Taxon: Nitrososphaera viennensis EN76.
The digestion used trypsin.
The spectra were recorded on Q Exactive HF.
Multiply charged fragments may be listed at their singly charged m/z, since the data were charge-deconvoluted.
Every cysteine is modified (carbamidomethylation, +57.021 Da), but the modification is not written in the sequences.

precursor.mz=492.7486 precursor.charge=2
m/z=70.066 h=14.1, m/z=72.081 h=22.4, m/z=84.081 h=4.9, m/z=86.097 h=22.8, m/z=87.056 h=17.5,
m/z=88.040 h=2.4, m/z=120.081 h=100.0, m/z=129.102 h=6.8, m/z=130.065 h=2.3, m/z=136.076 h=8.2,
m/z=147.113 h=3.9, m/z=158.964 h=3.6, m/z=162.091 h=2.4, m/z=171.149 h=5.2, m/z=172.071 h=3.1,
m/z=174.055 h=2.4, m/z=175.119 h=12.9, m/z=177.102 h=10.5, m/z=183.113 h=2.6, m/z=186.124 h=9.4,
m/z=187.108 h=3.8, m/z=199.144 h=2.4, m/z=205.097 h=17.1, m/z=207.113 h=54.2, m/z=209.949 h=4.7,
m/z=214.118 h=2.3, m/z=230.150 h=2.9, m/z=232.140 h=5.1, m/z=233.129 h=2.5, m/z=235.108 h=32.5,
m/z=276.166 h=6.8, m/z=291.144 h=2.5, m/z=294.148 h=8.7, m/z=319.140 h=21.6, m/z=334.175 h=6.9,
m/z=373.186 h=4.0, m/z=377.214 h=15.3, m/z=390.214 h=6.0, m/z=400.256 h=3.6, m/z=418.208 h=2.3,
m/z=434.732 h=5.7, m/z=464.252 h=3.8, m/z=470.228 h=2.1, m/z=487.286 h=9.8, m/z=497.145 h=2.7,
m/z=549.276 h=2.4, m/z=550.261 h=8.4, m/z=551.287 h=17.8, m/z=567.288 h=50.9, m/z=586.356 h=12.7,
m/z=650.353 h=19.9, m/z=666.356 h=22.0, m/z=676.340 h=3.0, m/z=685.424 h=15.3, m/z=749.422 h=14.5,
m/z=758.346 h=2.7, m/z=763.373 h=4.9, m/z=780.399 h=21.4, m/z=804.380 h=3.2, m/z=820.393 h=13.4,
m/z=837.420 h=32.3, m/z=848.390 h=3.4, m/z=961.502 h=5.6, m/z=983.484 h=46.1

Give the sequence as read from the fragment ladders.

The precursor is at m/z 492.7486, its charge is 2+, and its neutral mass is 983.483 Da.

From a start of water plus a proton (19.018), the y ions read from the C-terminal end:
y1 175.119: +156.101 = R
y2 276.166: +101.047 = T
y3 377.214: +101.048 = T
y4 567.288: +190.074 = W(+3.99)
y5 666.356: +99.068 = V
y6 780.399: +114.043 = N
y7 837.420: +57.021 = G
MH+ exceeds the last y ion by 147.07, corresponding to F

b ladder from the N-terminus, baseline proton = 1.007:
b2 205.097: +204.090 = a gap consistent with F + G
b3 319.140: +114.043 = N
b4 418.208: +99.068 = V

So the match is FGNVW[Trp->Kynurenin]TTR, and its mass works out to 983.482 Da.

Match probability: 90%
Fragment annotation: 120.081: immonium F, 567.288: y4+, 837.420: y7+, 72.081: immonium V, 666.356: y5+, 319.140: b3+, 780.399: y6+, 87.056: immonium N, 205.097: b2+, 377.214: y3+, 820.393: y7-NH3+, 175.119: y1+, 177.102: a2+, 186.124: internal-NV-CO, 550.261: y4-NH3+, 276.166: y2+, 390.214: a4+, 763.373: y6-NH3+, 172.071: internal-GN, 291.144: a3+, 549.276: y4-H2O+, 418.208: b4+, 214.118: internal-NV